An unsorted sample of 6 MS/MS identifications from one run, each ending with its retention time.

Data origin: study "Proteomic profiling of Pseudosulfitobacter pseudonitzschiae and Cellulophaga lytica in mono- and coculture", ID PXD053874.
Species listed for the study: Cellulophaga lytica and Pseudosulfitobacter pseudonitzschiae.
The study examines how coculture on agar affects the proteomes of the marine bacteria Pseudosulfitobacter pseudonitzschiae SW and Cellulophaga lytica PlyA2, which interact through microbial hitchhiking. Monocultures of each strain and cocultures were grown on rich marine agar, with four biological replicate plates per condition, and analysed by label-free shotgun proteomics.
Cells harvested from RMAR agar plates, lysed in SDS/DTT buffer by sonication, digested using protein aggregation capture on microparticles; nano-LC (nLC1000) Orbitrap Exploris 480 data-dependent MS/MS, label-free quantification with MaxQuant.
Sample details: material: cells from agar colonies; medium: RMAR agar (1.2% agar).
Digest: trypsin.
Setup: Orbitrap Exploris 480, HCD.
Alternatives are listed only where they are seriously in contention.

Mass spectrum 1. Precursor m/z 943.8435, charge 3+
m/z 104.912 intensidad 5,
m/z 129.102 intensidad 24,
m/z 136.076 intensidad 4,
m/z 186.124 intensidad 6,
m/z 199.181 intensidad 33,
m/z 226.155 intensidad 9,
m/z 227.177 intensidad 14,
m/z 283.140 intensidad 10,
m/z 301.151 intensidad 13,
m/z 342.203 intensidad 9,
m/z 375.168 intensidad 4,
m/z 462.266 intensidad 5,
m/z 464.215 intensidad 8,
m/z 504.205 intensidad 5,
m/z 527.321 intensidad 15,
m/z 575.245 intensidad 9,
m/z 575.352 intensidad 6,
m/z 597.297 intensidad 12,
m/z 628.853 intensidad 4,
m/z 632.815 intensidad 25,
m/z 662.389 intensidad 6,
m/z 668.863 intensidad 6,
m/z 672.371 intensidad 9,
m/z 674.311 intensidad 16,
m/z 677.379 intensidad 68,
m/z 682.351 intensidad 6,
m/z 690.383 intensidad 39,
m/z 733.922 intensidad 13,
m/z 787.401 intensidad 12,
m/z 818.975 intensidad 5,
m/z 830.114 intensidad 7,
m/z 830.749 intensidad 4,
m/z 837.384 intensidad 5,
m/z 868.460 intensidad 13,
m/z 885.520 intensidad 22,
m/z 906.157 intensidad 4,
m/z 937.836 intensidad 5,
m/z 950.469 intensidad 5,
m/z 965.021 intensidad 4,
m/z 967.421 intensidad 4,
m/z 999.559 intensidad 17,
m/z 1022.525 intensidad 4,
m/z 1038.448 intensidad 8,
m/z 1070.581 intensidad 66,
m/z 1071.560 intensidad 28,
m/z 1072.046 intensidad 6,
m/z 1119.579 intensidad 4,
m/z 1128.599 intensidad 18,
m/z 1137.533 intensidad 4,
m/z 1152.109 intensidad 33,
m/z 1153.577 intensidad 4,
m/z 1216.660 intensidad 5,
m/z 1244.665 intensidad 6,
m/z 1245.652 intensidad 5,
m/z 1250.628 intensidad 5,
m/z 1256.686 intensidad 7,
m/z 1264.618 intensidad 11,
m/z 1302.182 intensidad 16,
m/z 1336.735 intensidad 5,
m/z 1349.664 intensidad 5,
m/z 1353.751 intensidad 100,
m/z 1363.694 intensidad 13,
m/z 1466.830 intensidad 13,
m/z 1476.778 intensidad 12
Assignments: y4 (462.266) | y5 +L (575.352) | y8 +PNV (885.520) | y9 +N (999.559) | y10 +E (1128.599) | y11++ +K (628.853) | y12 +P (1353.751) | y12++ (677.379) | y13 +I (1466.830) | y13++ (733.922) | y15++ +AV (818.975) | y17++ +YE (965.021) | y19++ +PN (1070.581) | y20++ +Y (1152.109) | y22++ +GK (1244.665) | y22+++ (830.114) | y23++ +D (1302.182) | y23+++ (868.460) | b2 +LI (227.177) | b3 +D (342.203) | b5 +GK (527.321) | b6 +Y (690.383) | b10++ (597.297) | b11 +A (1264.618) | b11++ (632.815) | b12 +V (1363.694) | b12++ (682.351) | b13 +I (1476.778) | y12-NH3 (1336.735) | y12-NH3++ (668.863) | b6-H2O (672.371) | b20-NH3++ (1119.579) | a2 (199.181) | a6 (662.389) | precursor-H2O+++ (937.836) | internal GK (186.124) | internal PK (226.155) | internal DGK (301.151) | internal YPN (375.168) | internal DGKY (464.215) | internal PNYEA (575.245) | internal PNYEAV (674.311) | Imm-Y (136.076)
Likeliest peptide: LIDGKYPNYEAVIPKENPNVLSISR
How sure: 0.99
RT (min): 31.2

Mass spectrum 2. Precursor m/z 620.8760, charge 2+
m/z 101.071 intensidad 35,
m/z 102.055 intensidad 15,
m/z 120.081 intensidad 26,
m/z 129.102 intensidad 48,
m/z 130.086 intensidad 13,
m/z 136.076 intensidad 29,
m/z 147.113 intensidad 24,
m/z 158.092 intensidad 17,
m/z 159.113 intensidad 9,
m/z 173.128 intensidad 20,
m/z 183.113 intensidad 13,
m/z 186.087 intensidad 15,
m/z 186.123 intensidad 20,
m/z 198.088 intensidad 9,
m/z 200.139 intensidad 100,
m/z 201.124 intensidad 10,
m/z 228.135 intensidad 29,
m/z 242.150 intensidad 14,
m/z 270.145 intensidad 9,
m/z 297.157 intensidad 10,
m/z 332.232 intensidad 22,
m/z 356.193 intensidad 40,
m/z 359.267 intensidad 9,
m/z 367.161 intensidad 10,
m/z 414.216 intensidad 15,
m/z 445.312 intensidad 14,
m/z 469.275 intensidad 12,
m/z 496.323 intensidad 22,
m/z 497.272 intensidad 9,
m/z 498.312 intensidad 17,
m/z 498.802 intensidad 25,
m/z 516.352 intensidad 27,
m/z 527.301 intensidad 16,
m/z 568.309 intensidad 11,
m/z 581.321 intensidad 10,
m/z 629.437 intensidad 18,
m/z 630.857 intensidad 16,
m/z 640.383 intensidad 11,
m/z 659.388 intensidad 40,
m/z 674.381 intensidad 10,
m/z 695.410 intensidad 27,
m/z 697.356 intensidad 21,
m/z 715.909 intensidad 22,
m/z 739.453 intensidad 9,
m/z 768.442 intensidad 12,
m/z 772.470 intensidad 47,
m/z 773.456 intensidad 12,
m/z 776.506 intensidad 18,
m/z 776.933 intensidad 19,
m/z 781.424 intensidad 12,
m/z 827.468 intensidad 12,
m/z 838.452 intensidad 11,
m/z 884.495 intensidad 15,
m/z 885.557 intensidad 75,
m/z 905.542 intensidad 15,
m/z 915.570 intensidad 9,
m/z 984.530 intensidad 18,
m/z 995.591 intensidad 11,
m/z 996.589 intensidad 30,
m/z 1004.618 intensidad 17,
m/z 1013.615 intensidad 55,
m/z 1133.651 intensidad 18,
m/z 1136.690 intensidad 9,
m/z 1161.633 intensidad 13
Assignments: y1 +K (147.113) | y3 +LV (359.267) | y4 +H (496.323) | y5 +Y (659.388) | y6 +I (772.470) | y7 +L (885.557) | y8 +Q (1013.615) | b2 +NL (228.135) | b3 +Q (356.193) | b4 +L (469.275) | y1-H2O (129.102) | y1-NH3 (130.086) | y8-NH3 (996.589) | y8-NH3++ (498.802) | a2 (200.139) | internal LQ (242.150) | internal IYH (414.216) | internal LIYH (527.301) | Imm-Q (101.071) | Imm-Y (136.076)
Likeliest peptide: NLQLIYHLVK
How sure: 0.99
Looks chimeric with: QSVSLAENTYAGKEVEFLAIGKK, charge 4, m/z 621.34; its peaks: y3 (332.232) | y4 (445.312) | y5 (516.352) | y6 (629.437) | y7 (776.506) | y8 (905.542) | y9 (1004.618) | y10 (1133.651)
RT (min): 31.8

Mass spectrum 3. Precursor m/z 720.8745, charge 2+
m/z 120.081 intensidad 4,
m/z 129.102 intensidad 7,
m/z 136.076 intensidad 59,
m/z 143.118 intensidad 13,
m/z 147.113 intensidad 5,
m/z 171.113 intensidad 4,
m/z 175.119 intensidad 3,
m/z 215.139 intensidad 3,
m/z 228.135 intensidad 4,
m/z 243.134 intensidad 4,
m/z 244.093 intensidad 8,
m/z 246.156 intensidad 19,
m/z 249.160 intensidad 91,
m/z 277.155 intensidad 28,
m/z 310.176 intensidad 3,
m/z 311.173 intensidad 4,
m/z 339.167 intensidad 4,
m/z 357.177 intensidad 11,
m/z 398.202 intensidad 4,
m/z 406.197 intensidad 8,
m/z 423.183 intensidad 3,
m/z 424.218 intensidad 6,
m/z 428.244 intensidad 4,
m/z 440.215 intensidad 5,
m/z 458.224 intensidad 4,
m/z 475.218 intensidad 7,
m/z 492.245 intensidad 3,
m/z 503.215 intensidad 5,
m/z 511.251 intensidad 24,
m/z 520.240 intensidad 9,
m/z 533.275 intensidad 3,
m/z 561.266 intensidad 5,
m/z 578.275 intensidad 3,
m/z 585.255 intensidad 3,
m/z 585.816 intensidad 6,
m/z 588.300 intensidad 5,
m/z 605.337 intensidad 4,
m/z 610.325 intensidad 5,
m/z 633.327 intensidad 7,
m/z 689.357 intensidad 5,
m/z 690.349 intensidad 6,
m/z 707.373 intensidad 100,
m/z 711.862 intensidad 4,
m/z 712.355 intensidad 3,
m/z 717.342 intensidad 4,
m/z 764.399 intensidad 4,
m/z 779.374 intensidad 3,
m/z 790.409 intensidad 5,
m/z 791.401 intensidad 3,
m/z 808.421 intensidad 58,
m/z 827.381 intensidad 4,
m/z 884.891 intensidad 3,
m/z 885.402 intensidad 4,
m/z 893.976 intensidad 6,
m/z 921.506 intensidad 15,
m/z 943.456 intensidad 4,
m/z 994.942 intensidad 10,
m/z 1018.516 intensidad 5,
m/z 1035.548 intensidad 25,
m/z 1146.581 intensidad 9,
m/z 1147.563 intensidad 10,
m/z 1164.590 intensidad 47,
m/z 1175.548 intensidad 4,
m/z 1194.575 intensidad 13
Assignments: y1 +K (147.113) | y2 +Y (310.176) | y3 +N (424.218) | y4 +S (511.251) | y5 +V (610.325) | y6 +P (707.373) | y7 +T (808.421) | y8 +L (921.506) | y9 +N (1035.548) | y10 +E (1164.590) | b2 +YI (277.155) | b3 +E (406.197) | b4 +N (520.240) | b5 +L (633.327) | y1-H2O (129.102) | y6-H2O (689.357) | y6-NH3 (690.349) | y7-H2O (790.409) | y7-NH3 (791.401) | y9-NH3 (1018.516) | y10-H2O (1146.581) | y10-NH3 (1147.563) | b4-NH3 (503.215) | b6-NH3 (717.342) | a2 (249.160) | a4 (492.245) | precursor-H2O++ (711.862) | precursor-NH3++ (712.355) | internal LT (215.139) | internal NL (228.135) | internal IE (243.134) | internal EN (244.093) | internal IEN-H2O (339.167) | internal IEN (357.177) | internal PVSN (398.202) | internal ENLT (458.224) | internal PVSNY (561.266) | Imm-Y (136.076)
Likeliest peptide: YIENLTPVSNYK
How sure: 0.99
RT (min): 26.6

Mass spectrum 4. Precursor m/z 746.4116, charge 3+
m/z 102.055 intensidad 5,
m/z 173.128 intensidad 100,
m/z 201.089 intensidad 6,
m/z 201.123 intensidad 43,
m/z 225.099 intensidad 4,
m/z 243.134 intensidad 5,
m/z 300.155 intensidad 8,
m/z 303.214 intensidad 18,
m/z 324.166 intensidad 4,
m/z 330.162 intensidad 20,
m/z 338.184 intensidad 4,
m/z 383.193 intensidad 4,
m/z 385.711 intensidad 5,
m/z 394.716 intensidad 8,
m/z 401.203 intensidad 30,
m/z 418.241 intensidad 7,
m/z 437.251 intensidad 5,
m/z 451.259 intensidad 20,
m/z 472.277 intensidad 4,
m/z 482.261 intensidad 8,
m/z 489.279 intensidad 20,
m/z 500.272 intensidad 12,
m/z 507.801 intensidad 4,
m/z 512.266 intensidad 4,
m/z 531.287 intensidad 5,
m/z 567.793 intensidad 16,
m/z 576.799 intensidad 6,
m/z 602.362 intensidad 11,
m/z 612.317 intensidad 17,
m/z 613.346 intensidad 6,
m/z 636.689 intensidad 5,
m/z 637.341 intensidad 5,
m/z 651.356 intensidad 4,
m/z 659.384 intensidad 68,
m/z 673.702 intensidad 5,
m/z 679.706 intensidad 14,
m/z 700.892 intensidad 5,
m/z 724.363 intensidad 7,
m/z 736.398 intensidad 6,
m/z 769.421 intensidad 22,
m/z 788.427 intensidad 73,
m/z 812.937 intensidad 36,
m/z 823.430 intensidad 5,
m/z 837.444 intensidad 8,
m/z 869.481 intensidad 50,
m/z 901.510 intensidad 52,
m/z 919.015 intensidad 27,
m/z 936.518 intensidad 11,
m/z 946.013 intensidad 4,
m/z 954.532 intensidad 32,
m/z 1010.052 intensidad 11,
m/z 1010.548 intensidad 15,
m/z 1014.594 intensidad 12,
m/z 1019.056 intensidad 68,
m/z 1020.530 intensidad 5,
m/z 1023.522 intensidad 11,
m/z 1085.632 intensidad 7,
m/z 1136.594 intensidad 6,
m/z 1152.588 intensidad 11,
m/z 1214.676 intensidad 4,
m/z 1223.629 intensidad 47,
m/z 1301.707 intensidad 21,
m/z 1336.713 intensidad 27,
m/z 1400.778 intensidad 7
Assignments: y2 +RK (303.214) | y3 +D (418.241) | y4 +A (489.279) | y5 +L (602.362) | y6 +G (659.384) | y7 +E (788.427) | y7++ (394.716) | y8 +I (901.510) | y8++ (451.259) | y9 +I (1014.594) | y9++ (507.801) | y10 +A (1085.632) | y11 +E (1214.676) | y12 +S (1301.707) | y12++ (651.356) | y13 +V (1400.778) | y13++ (700.892) | y14++ +H (769.421) | y15++ +S (812.937) | y16++ +L (869.481) | y17++ +V (919.015) | y18++ +A (954.532) | y18+++ (636.689) | y19++ +E (1019.056) | y19+++ (679.706) | b2 +SI (201.123) | b4 +EA (401.203) | b5 +V (500.272) | b8 +LSH (837.444) | b9 +V (936.518) | b11 +SE (1152.588) | b11++ (576.799) | b12 +A (1223.629) | b12++ (612.317) | b13 +I (1336.713) | y7-H2O++ (385.711) | y18-NH3++ (946.013) | y19-H2O++ (1010.052) | y19-NH3++ (1010.548) | b4-H2O (383.193) | b5-H2O (482.261) | b11-H2O++ (567.793) | a2 (173.128) | a5 (472.277) | internal EA (201.089) | internal SH (225.099) | internal IE (243.134) | internal EAV (300.155) | internal SHV (324.166) | internal LSH (338.184) | internal VLSH (437.251) | Imm-E (102.055)
Likeliest peptide: SIEAVLSHVSEAIIEGLADRK
How sure: 0.99
RT (min): 55.9

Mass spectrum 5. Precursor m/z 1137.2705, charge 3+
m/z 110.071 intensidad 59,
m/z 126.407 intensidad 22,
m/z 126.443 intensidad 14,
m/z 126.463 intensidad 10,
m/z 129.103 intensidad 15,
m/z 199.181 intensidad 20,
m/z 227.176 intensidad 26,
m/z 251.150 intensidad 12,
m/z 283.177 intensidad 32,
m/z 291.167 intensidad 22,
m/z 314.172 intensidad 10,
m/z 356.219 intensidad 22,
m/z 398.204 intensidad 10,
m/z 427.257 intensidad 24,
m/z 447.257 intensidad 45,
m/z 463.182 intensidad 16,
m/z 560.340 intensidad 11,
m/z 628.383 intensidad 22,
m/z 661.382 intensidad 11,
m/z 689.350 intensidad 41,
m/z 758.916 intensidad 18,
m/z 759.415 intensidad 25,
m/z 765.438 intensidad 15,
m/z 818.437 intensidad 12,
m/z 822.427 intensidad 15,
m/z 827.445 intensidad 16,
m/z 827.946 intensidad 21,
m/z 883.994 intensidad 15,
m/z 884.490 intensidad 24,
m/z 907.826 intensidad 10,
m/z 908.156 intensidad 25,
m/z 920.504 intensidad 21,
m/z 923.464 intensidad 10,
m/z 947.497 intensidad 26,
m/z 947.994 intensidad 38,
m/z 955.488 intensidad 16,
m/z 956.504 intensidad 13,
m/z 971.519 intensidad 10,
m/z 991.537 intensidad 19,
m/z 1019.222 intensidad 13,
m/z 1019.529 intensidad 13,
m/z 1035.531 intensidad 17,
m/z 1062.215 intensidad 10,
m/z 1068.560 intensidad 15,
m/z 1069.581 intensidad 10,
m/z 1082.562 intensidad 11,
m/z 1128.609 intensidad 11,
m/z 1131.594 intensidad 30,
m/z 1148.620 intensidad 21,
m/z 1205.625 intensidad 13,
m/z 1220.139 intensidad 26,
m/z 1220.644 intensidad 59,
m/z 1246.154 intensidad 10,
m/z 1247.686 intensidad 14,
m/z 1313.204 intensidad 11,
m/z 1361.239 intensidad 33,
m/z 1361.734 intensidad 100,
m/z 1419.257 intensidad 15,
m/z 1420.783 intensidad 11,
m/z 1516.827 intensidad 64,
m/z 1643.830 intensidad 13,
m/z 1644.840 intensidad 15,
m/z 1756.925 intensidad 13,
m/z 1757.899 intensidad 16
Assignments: y3 +GSK (291.167) | y5 +GV (447.257) | y6 +I (560.340) | y7 +T (661.382) | y10 +STA (920.504) | y11 +D (1035.531) | y12 +I (1148.620) | y13 +V (1247.686) | y16 +PTA (1516.827) | y16++ (758.916) | y17++ +H (827.445) | y18++ +I (883.994) | y24++ (1220.139) | y27++ +PGK (1361.239) | b2 +LL (227.176) | b3 +E (356.219) | b4 +A (427.257) | b6 +FD (689.350) | b9 +PGK (971.519) | b10 +P (1068.560) | b15 (1643.830) | b15++ (822.427) | b16 +I (1756.925) | b17++ +H (947.497) | b21++ (1131.594) | y1-H2O (129.103) | y17-H2O++ (818.437) | a2 (199.181) | internal IH (251.150) | internal PGK (283.177) | internal LEA (314.172) | internal DPGK (398.204) | internal EAFD (463.182) | Imm-H (110.071) | y16++ M+1 (759.415) | y17++ M+1 (827.946) | y18++ M+1 (884.490) | b17++ M+1 (947.994) | y24++ M+1 (1220.644) | y27++ M+1 (1361.734) | b15 M+1 (1644.840)
Likeliest peptide: LLEAFDPGKPVFDVDIHPTAVIDSTATIGVGSK
How sure: 0.99
RT (min): 41.0

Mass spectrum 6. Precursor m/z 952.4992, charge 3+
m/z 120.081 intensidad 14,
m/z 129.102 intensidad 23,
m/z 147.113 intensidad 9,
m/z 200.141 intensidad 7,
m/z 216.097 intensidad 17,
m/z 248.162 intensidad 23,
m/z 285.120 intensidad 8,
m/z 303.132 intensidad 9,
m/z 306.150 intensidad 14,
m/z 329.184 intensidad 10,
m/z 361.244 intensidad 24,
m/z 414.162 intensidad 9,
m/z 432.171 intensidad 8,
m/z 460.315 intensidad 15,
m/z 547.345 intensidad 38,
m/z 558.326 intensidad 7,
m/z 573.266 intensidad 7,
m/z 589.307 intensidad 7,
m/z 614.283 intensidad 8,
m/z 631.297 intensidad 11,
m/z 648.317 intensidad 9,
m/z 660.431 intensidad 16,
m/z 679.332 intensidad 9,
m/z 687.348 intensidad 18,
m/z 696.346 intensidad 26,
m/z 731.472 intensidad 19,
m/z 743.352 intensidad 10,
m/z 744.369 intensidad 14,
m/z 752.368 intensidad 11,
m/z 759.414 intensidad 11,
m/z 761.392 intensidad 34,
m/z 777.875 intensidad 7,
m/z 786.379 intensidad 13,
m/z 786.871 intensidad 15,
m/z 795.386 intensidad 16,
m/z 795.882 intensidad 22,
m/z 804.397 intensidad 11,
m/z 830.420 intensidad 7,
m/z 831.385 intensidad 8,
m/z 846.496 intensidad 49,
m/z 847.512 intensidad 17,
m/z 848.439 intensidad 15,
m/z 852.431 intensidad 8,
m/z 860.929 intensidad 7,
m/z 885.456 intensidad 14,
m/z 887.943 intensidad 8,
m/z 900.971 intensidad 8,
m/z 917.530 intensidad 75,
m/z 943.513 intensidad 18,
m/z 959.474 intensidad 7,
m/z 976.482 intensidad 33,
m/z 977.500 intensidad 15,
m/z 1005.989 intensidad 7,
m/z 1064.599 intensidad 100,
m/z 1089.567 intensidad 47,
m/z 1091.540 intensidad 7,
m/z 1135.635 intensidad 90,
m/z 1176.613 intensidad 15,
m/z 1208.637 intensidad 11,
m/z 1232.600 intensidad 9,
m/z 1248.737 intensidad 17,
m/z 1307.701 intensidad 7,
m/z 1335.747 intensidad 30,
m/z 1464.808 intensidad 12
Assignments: y1 +K (147.113) | y2 +T (248.162) | y3 +I (361.244) | y4 +V (460.315) | y5 +S (547.345) | y6 +I (660.431) | y7 +A (731.472) | y8 +D (846.496) | y9 +A (917.530) | y10 +F (1064.599) | y11 +A (1135.635) | y12 +L (1248.737) | y13 +S (1335.747) | y14 +E (1464.808) | b5 (648.317) | b6 +I (761.392) | b7 +S (848.439) | b8 +Q (976.482) | b9 +I (1089.567) | b10 +S (1176.613) | b12++ +NT (696.346) | b14++ +ES (804.397) | b15++ +L (860.929) | y1-H2O (129.102) | b6-NH3 (744.369) | b7-H2O (830.420) | b7-NH3 (831.385) | b8-NH3 (959.474) | b12-H2O++ (687.348) | b13-NH3++ (752.368) | b14-H2O++ (795.386) | b14-NH3++ (795.882) | b15-NH3++ (852.431) | b16-NH3++ (887.943) | internal SQ (216.097) | internal SNT-H2O (285.120) | internal SNT (303.132) | internal ISQ (329.184) | internal SNTE (432.171) | Imm-F (120.081)
Likeliest peptide: KQYNNISQISNTESLAFADAISVITK
How sure: 0.99
RT (min): 48.0